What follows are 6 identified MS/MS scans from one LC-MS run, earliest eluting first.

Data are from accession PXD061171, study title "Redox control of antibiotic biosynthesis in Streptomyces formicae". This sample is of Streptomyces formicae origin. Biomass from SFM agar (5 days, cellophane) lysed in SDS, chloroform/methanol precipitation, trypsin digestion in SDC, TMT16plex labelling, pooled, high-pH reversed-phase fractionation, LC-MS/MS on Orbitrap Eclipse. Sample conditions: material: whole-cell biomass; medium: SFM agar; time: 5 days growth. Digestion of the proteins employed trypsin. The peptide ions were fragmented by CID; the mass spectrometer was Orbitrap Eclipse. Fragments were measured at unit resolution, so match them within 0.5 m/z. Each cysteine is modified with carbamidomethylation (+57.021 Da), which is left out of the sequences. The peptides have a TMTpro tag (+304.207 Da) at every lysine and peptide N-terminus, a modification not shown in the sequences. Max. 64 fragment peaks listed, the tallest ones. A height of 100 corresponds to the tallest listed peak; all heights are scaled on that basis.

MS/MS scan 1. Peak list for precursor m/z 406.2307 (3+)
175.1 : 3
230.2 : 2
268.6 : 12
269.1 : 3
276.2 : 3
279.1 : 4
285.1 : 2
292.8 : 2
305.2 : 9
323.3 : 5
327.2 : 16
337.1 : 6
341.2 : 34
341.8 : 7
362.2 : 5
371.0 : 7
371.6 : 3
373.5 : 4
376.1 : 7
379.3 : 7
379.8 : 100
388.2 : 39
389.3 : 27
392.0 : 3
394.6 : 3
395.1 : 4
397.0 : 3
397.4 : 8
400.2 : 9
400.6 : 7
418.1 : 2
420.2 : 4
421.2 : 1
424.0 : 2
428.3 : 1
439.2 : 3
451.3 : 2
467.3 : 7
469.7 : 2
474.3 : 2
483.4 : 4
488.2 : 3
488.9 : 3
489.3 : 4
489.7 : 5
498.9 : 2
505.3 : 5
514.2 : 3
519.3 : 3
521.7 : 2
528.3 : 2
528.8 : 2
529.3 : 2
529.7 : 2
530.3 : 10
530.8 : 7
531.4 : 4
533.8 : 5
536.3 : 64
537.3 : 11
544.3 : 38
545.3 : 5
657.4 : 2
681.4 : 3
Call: APAHPYTR, very high
Elemental formula: C49[13C]7H86N14[15N]2O14
Precursor mass error: +1.5 ppm
Bonds covered: 6 of 7
Annotated peaks: y1+ (175.1), y4++ (268.6), y2+ (276.2), b4++ (341.2), b1+ (376.1), p-H2O+++ (400.2), y3+ (439.2), y4+ (536.3), y4+ M+1 (537.3), b3+ (544.3), b3+ M+1 (545.3), b4+ (681.4)

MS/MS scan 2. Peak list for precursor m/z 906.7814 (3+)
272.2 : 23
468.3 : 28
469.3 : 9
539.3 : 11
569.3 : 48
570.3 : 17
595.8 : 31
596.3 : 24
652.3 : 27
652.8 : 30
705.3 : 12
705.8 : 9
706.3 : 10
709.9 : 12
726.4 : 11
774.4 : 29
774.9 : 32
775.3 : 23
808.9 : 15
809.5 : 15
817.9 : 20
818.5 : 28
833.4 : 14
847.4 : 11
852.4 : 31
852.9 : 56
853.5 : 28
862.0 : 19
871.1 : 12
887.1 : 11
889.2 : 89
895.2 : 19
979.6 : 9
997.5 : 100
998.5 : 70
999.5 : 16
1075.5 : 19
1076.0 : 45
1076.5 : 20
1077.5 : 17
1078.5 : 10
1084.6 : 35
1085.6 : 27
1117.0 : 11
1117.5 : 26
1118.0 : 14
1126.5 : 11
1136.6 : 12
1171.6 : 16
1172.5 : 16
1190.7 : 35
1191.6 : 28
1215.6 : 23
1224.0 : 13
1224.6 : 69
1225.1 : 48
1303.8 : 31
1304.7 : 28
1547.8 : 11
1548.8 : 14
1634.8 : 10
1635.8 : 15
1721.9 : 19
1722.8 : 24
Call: TDLAQDEILDESSPDDTTPVPR, very high
Elemental formula: C108[13C]7H185N27[15N]2O46
Precursor mass error: +0.7 ppm
Bonds covered: 12 of 21
Annotated peaks: y2+ (272.2), y4+ (468.3), y4+ M+1 (469.3), b7++ (539.3), y5+ (569.3), y5+ M+1 (570.3), b8++ (595.8), y6-H2O+ or b9++ (652.3), b4+ (705.3), b10++ (709.9), b11++ (774.9), b12++ (817.9), b5+ (833.4), b13-H2O++ (852.4), y9-H2O+ (979.6), y9+ (997.5), y9+ M+1 (998.5), b17++ (1076.0), y10+ (1084.6), y10+ M+1 (1085.6), y11+ (1171.6), b8+ (1190.7), b8+ M+1 (1191.6), b20++ (1224.6), b9+ (1303.8), b9+ M+1 (1304.7), b11+ (1547.8), b12+ (1634.8), b13+ (1721.9), b13+ M+1 (1722.8)

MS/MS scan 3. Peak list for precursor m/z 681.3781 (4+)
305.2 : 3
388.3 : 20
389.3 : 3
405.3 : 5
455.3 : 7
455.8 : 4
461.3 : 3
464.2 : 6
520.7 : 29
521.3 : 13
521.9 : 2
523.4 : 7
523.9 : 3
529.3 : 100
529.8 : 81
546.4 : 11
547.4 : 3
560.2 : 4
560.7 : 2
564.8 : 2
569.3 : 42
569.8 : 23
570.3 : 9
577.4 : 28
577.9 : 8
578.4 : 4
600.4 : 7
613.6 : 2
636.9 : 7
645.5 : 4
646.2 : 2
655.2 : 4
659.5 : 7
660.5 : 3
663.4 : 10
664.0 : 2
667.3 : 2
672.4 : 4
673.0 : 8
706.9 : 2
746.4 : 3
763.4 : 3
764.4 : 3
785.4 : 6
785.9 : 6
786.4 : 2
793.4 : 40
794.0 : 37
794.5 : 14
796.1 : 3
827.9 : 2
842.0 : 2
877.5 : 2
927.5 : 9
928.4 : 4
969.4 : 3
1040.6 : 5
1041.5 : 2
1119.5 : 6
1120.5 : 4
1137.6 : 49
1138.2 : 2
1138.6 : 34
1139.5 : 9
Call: SLDGSYLLKPAGSGTEVTYR, high
Elemental formula: C109[13C]14H198N26[15N]4O38
Precursor mass error: -0.1 ppm
Bonds covered: 7 of 19
Annotated peaks: y10++ (520.7), y11++ (569.3), b8++ (577.4), y5+ (667.3), b5-H2O+ (746.4), b5+ (764.4), y12++ (785.4), b9++ (793.4), b6+ (927.5), b6+ M+1 (928.4), y9+ (969.4), y11+ (1137.6)

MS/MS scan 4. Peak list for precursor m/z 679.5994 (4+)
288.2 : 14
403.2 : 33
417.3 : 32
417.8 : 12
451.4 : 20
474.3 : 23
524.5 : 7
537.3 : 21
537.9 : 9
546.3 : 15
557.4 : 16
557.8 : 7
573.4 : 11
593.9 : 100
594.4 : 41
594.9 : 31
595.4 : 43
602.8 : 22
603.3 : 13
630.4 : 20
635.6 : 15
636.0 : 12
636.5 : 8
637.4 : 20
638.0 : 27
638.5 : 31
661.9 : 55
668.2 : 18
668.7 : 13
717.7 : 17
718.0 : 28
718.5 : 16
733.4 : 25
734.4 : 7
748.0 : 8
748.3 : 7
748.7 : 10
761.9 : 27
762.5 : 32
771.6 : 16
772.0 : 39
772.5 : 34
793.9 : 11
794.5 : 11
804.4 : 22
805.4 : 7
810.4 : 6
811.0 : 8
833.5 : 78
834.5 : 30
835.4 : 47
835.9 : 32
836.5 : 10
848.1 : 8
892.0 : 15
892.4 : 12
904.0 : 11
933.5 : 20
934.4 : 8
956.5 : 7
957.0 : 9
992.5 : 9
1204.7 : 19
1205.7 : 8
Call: SRGPYAALSDAEFIEACVADLR, high
Elemental formula: C112[13C]7H188N30[15N]2O38S
Precursor mass error: +1.0 ppm
Bonds covered: 9 of 21
Annotated peaks: y2+ (288.2), y3+ (403.2), y4+ (474.3), y5+ (573.4), y11++ or b10++ (661.9), y6+ (733.4), y6+ M+1 (734.4), b12++ (761.9), y7+ (804.4), y7+ M+1 (805.4), b13++ (835.4), b14++ (892.0), y8+ (933.5), y8+ M+1 (934.4), b15++ (956.5), b16++ (992.5)

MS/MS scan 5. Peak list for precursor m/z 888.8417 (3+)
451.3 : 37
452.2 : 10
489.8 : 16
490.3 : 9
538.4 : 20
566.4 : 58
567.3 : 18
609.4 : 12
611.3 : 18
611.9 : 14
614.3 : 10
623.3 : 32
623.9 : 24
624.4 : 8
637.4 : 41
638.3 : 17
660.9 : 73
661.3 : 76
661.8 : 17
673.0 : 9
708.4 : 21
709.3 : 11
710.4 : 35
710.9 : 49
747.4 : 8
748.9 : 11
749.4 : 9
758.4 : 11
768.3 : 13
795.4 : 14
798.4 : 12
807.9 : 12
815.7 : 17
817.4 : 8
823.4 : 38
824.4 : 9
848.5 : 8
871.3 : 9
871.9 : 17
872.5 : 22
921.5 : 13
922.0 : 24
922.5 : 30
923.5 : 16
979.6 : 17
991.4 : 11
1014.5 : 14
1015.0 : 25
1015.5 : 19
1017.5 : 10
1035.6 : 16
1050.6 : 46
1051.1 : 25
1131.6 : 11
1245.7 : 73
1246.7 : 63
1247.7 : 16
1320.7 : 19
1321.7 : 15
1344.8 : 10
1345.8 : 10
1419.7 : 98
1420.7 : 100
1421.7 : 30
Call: FIAGEGVDQVVPIIVDAADK, very high
Elemental formula: C109[13C]14H200N24[15N]4O36
Precursor mass error: +0.1 ppm
Bonds covered: 9 of 19
Annotated peaks: y1+ (451.3), y2+ (566.4), y2+ M+1 (567.3), y9++ (623.3), y3+ (637.4), y3+ M+1 (638.3), b10++ (661.3), y10++ (673.0), y4+ (708.4), y4+ M+1 (709.3), b11++ (710.9), b13++ (815.7), y5+ (823.4), y5+ M+1 (824.4), b14++ (872.5), b15++ (921.5), y6+ (922.5), y6+ M+1 (923.5), b17++ (1014.5), y7-H2O+ (1017.5), y7+ (1035.6), y18++ or b18++ (1050.6), y9+ (1245.7), y9+ M+1 (1246.7), b10+ (1320.7), b10+ M+1 (1321.7), y10+ (1344.8), y10+ M+1 (1345.8), b11+ (1419.7), b11+ M+1 (1420.7)

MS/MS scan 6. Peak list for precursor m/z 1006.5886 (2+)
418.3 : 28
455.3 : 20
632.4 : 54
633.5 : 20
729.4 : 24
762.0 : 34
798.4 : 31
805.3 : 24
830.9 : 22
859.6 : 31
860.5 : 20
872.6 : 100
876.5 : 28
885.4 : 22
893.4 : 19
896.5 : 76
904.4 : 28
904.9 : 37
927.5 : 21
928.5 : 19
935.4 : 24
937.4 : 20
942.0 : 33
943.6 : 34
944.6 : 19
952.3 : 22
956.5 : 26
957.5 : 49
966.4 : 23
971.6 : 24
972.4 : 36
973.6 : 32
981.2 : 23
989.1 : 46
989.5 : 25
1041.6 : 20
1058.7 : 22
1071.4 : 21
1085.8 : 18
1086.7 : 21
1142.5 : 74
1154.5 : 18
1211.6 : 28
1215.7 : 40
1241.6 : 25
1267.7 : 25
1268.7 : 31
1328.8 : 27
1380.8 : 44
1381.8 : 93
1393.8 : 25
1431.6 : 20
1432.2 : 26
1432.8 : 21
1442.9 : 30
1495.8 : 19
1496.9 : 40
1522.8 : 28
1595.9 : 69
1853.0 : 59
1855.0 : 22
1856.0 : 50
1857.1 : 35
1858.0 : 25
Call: LVDLNLLELNPLEGR, high
Elemental formula: C84[13C]7H155N21[15N]2O27
Precursor mass error: -0.6 ppm
Bonds covered: 7 of 14
Annotated peaks: b1+ (418.3), y8-H2O++ (455.3), b3+ (632.4), b3+ M+1 (633.5), y7+ (798.4), b5+ (859.6), b5+ M+1 (860.5), y8+ (927.5), b7+ (1085.8), y11+ (1267.7), y12+ (1380.8), y13+ (1495.8)